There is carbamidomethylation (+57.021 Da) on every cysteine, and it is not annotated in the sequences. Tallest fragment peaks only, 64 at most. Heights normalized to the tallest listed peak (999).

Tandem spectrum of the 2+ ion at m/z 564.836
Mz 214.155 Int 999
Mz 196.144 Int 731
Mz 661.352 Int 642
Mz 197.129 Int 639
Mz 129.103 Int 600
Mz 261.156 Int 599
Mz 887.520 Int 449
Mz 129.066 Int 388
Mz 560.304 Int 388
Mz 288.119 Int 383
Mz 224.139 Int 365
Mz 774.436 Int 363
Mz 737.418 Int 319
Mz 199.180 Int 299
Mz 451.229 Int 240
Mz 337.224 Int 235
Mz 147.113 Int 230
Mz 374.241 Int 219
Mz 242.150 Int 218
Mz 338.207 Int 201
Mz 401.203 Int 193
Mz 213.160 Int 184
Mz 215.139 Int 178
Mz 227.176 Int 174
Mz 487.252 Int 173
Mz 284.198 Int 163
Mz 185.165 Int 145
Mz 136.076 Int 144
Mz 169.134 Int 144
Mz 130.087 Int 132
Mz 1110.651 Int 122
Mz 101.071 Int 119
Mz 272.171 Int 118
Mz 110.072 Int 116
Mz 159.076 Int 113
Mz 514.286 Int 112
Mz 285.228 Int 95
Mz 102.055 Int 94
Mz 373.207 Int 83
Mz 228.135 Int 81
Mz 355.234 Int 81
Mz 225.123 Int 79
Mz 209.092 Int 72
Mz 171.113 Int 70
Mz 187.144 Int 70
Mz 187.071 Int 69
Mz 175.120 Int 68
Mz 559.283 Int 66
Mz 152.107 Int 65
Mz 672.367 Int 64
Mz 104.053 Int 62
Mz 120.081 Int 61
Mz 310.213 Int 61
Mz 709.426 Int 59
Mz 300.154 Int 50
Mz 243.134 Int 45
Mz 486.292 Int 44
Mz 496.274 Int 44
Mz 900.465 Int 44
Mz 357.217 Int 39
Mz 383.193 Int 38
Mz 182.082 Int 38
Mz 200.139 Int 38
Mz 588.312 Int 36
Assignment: QILLTGEINK [99%]
Mods: none
Theoretical neutral mass: 1127.6550 Da
Matched intensity: 69%
Cleavages seen: 7 of 9
Residues whose order the peaks leave open: Q1-I2, G6-E7
Peak identities: {"101.071": "a1", "102.055": "imm(E)", "129.103": "y1-H2O", "130.087": "y1-NH3", "147.113": "y1", "159.076": "internal-TG", "187.071": "internal-GE", "187.144": "internal-LT-CO", "197.129": "internal-LT-H2O", "199.180": "internal-IL-CO", "200.139": "internal-IN-CO", "214.155": "a2", "215.139": "internal-LT", "224.139": "b2-H2O", "225.123": "b2-NH3", "227.176": "internal-IL", "228.135": "internal-IN", "242.150": "b2", "243.134": "internal-EI", "261.156": "y2", "288.119": "internal-TGE", "300.154": "internal-GEI", "337.224": "b3-H2O", "338.207": "b3-NH3", "355.234": "b3", "357.217": "y3-NH3", "374.241": "y3", "401.203": "internal-LTGE", "560.304": "y5", "661.352": "y6", "737.418": "b7-H2O", "774.436": "y7", "887.520": "y8"}

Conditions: Conditions of this sample: organism: Treponema pedis; material: cell pellet. Protein digestion was performed with trypsin. Measurements were performed with Q Exactive as the instrument.